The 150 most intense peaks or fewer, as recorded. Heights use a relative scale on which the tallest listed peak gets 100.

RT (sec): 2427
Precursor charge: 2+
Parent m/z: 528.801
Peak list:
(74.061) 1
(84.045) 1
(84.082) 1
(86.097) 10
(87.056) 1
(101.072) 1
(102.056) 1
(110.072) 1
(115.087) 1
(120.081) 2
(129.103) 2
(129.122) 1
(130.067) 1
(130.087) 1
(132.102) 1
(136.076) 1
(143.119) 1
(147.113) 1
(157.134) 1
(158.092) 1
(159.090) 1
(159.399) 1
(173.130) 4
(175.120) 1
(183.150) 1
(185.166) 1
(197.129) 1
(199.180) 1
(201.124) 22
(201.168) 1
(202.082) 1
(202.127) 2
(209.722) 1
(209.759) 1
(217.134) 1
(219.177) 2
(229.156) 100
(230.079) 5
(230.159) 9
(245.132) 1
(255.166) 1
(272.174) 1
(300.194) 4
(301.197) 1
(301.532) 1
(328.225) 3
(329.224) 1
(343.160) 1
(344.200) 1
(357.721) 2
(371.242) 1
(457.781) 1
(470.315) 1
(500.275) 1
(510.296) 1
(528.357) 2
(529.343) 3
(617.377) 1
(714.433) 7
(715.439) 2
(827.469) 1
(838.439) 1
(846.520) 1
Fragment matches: 175.120 [y1 +R]; 272.174 [y2 +P]; 371.242 [y3 +V]; 470.315 [y4 +V]; 617.377 [y5 +F]; 714.433 [y6 +P]; 357.721 [y6^2+]; 230.079 [b2 +(cam)-GD]; 343.160 [b3 +L]; 158.092 [y1-NH3]; 87.056 [a1]; 202.082 [a2]; 86.097 [imm. L/I]; 120.081 [imm. F]; 715.439 [y6 13C]
Possible sequences:
- (cam)-GDLPFVVPR: 0.60
- GD(cam)LPFVVPR: 0.15
- none of these: 0.25
Observed mass: 1055.587 Da

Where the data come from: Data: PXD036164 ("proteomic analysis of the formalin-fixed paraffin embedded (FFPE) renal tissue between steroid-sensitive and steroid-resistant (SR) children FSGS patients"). Derived from Homo sapiens. Pediatric focal segmental glomerulosclerosis patients were compared by steroid response to find proteins and pathways linked to steroid resistance. Formalin-fixed paraffin-embedded renal biopsies from steroid-sensitive and steroid-resistant patients were profiled by label-free LC-MS/MS proteomics. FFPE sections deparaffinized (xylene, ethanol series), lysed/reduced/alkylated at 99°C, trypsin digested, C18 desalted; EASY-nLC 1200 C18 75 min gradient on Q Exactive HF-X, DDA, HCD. Sample conditions: material: kidney biopsy, formalin-fixed paraffin-embedded; clinical group: focal segmental glomerulosclerosis (children). The digest was prepared with trypsin. Fragmentation mode: HCD.